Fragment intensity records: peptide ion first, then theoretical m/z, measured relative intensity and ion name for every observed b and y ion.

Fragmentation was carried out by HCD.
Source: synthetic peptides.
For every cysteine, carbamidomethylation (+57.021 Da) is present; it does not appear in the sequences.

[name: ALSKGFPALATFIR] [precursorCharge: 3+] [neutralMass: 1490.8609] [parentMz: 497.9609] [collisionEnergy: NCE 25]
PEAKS
add_peak(175.119, 4) y1; add_peak(185.128, 12) b2; add_peak(268.663, 5) y4++
add_peak(288.203, 9) y2; add_peak(304.182, 3) y5++; add_peak(351.203, 27) b7++
add_peak(360.724, 3) y6++; add_peak(386.721, 11) b8++; add_peak(435.271, 30) y3
add_peak(443.263, 11) b9++; add_peak(444.769, 4) y8++; add_peak(478.782, 4) b10++
add_peak(529.306, 2) b11++; add_peak(536.319, 74) y4; add_peak(604.345, 29) b6
add_peak(607.356, 100) y5; add_peak(654.377, 14) y12++; add_peak(701.398, 6) b7
add_peak(710.919, 1) y13++; add_peak(720.440, 30) y6; add_peak(772.435, 99) b8
add_peak(791.477, 6) y7; add_peak(885.519, 16) b9; add_peak(888.530, 3) y8
add_peak(956.556, 3) b10
$$$$

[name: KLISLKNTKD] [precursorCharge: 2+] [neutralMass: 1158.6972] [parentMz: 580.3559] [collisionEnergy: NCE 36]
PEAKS
add_peak(134.045, 9) y1; add_peak(242.186, 65) b2; add_peak(262.140, 35) y2
add_peak(355.270, 30) b3; add_peak(363.187, 22) y3; add_peak(403.224, 4) y7++
add_peak(442.302, 22) b4; add_peak(459.766, 9) y8++; add_peak(477.230, 43) y4
add_peak(513.837, 13) b9++; add_peak(516.308, 9) y9++; add_peak(555.386, 22) b5
add_peak(605.325, 43) y5; add_peak(683.481, 4) b6; add_peak(718.409, 26) y6
add_peak(805.441, 100) y7; add_peak(898.572, 13) b8; add_peak(918.525, 100) y8
add_peak(1031.609, 39) y9
$$$$

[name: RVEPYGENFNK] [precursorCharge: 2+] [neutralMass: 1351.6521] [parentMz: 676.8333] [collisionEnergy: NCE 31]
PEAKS
add_peak(147.113, 59) y1; add_peak(256.177, 9) b2; add_peak(261.156, 69) y2
add_peak(323.171, 4) b5++; add_peak(385.219, 83) b3; add_peak(408.224, 26) y3
add_peak(416.203, 7) b7++; add_peak(473.225, 5) b8++; add_peak(522.267, 25) y4
add_peak(546.759, 22) b9++; add_peak(645.336, 100) b5; add_peak(651.310, 17) y5
add_peak(702.357, 34) b6; add_peak(708.331, 11) y6; add_peak(831.400, 70) b7
add_peak(945.442, 95) b8; add_peak(968.447, 26) y8; add_peak(1092.511, 62) b9
add_peak(1097.490, 5) y9; add_peak(1206.554, 53) b10
$$$$

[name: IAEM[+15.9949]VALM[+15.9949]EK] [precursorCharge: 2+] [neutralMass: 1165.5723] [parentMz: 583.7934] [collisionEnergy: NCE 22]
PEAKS
add_peak(147.113, 9) y1; add_peak(185.128, 54) b2; add_peak(276.155, 14) y2
add_peak(314.171, 22) b3; add_peak(353.694, 2) y6++; add_peak(423.191, 45) y3
add_peak(427.212, 9) y7++; add_peak(461.206, 24) b4; add_peak(491.733, 100) y8++
add_peak(527.251, 50) y9++; add_peak(536.275, 43) y4; add_peak(560.275, 29) b5
add_peak(607.312, 88) y5; add_peak(631.312, 23) b6; add_peak(706.380, 46) y6
add_peak(744.396, 14) b7; add_peak(853.416, 42) y7; add_peak(891.431, 8) b8
add_peak(982.458, 58) y8; add_peak(1020.474, 7) b9; add_peak(1053.495, 36) y9
$$$$

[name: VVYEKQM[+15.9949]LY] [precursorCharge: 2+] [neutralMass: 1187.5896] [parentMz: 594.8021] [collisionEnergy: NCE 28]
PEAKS
add_peak(182.081, 11) y1; add_peak(199.144, 49) b2; add_peak(295.165, 6) y2
add_peak(362.207, 4) b3; add_peak(442.201, 2) y3; add_peak(447.723, 8) b7++
add_peak(491.250, 2) b4; add_peak(495.734, 14) y7++; add_peak(545.268, 3) y8++
add_peak(570.259, 4) y4; add_peak(698.354, 17) y5; add_peak(747.404, 3) b6
add_peak(827.397, 19) y6; add_peak(894.439, 12) b7; add_peak(990.460, 100) y7
add_peak(1007.523, 6) b8; add_peak(1089.529, 9) y8
$$$$

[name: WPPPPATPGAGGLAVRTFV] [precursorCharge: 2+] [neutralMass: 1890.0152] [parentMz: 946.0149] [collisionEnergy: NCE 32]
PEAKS
add_peak(284.139, 24) b2; add_peak(381.192, 26) b3; add_peak(478.245, 2) b4
add_peak(522.303, 1) y4; add_peak(572.827, 6) y12++; add_peak(623.351, 3) y13++
add_peak(692.409, 2) y6; add_peak(707.396, 7) y15++; add_peak(755.922, 100) y16++
add_peak(804.449, 92) y17++; add_peak(852.975, 55) y18++; add_peak(919.536, 3) y9
add_peak(990.573, 1) y10; add_peak(1047.595, 2) y11; add_peak(1144.647, 31) y12
add_peak(1245.695, 6) y13; add_peak(1316.732, 3) y14; add_peak(1413.785, 20) y15
add_peak(1510.838, 26) y16; add_peak(1607.890, 64) y17
$$$$